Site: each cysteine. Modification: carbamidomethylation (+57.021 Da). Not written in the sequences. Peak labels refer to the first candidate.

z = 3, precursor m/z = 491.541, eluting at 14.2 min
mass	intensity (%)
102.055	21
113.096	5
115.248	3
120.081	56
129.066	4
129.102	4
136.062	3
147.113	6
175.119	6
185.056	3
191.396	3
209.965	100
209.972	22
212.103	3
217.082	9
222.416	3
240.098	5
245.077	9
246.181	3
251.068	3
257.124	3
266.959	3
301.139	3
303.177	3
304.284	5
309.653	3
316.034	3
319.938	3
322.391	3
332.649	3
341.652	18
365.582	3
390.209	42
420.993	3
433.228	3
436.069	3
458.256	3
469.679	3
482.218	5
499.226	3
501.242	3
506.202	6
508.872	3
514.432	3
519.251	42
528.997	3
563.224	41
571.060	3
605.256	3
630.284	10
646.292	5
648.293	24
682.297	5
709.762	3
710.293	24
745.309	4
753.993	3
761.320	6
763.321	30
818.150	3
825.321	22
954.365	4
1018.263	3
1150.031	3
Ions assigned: 175.119 y1; 303.177 y2; 390.209 y3; 519.251 y4; 648.293 y5; 763.321 y6; 506.202 b4; 563.224 b5; 710.293 b6; 825.321 b7; 954.365 b8; 501.242 y4-H2O; 630.284 y5-H2O; 745.309 y6-H2O; 499.226 b5-CH4SO; 646.292 b6-CH4SO; 761.320 b7-CH4SO; 682.297 a6; 217.082 int. ES; 245.077 int. DE; 102.055 Imm-E; 120.081 Imm-F
Candidate: M[Oxidation]RSDGFDEESQR, probability 99%
Mods: oxidation on M1
Calculated monoisotopic mass: 1471.5998 Da
Matched intensity: 59%
Observed mass: 1471.601 Da

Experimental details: Sample: Homo sapiens. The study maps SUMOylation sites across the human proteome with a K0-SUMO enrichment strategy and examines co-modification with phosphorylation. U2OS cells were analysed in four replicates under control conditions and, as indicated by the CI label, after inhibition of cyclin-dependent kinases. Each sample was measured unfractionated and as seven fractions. Experimental condition: strain: U2OS; material: cells; extract: SUMO-modified peptides enriched; method: Q Exactive HF, fractionated; fraction: fraction 0. enzyme=trypsin. Fragmentation used: HCD.